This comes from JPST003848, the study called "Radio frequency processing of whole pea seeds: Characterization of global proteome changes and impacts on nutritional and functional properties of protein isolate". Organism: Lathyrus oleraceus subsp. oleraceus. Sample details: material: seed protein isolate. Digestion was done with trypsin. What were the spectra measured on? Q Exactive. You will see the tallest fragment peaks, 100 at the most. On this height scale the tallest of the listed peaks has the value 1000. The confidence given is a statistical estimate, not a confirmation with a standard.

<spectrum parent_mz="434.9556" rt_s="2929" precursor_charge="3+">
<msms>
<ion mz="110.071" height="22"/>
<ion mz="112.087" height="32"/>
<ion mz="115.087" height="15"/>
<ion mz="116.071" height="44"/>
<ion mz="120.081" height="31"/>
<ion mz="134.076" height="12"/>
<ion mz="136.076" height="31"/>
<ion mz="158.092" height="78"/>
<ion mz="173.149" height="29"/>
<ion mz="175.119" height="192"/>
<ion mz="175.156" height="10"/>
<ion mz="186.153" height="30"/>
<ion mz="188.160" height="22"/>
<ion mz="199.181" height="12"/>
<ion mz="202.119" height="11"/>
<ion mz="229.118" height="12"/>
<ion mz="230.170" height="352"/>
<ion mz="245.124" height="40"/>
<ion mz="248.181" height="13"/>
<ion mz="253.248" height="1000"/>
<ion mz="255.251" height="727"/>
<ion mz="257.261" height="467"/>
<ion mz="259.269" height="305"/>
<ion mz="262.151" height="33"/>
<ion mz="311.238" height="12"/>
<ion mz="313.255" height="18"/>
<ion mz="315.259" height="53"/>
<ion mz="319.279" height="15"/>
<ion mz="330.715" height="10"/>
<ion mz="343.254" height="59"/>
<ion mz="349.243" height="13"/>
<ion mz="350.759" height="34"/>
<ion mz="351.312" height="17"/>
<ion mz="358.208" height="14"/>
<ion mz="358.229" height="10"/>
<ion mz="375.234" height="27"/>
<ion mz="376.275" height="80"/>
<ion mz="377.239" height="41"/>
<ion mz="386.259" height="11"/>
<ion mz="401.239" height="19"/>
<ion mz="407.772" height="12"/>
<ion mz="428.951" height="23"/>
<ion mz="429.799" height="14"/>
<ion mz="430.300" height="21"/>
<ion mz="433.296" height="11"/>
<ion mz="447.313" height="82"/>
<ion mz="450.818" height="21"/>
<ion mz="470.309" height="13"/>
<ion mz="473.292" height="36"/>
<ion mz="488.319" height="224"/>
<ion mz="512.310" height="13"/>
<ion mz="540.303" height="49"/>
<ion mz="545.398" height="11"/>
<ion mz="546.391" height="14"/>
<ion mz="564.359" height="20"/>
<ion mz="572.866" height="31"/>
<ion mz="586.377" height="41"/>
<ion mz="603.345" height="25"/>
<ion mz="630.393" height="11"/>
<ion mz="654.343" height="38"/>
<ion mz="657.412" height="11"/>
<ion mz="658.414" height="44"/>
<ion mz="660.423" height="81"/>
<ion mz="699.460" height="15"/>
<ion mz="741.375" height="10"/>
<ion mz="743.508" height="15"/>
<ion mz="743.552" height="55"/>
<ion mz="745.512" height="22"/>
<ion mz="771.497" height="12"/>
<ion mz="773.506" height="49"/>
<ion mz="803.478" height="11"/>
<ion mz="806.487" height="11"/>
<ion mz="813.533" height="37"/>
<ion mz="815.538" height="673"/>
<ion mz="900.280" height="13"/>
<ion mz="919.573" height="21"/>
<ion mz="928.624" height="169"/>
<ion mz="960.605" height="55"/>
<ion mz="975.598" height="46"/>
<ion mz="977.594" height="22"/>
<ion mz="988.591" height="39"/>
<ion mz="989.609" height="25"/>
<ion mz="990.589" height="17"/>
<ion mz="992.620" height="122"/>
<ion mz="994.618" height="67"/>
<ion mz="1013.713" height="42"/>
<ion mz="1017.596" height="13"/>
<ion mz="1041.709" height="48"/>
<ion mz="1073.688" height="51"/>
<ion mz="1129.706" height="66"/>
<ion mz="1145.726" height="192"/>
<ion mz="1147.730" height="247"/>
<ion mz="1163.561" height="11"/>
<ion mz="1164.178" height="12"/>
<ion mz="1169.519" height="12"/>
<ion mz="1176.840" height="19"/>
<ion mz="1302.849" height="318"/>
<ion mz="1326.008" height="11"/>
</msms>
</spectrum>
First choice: [TMT6plex]-IK[TMT6plex]DLLSR
Match probability: 95%
Mods: a TMT 6/10/11-plex tag on the N-terminus and a TMT 6/10/11-plex tag on K2
Elemental formula: C53[13C]8H109N13[15N]2O15
Calculated monoisotopic mass: 1301.8437 Da
Explained intensity: 35%
Observed mass: 1301.845 Da
Fragment assignments: {"imm(R-NH3)": 112.087, "y1-NH3": 158.092, "y1": 175.119, "whole tag": 230.170, "y2-NH3": 245.124, "y2": 262.151, "a1": 315.259, "b1": 343.254, "b2++": 350.759, "y3-NH3": 358.208, "y3": 375.234, "p-H2O+++": 428.951, "y4-H2O": 470.309, "y4": 488.319, "internal K[TMT6plex]DL": 586.377, "y5": 603.345, "internal K[TMT6plex]DLL": 699.460, "b3": 815.538, "b4": 928.624, "y6": 960.605, "a5": 1013.713, "b5": 1041.709, "p": 1302.849}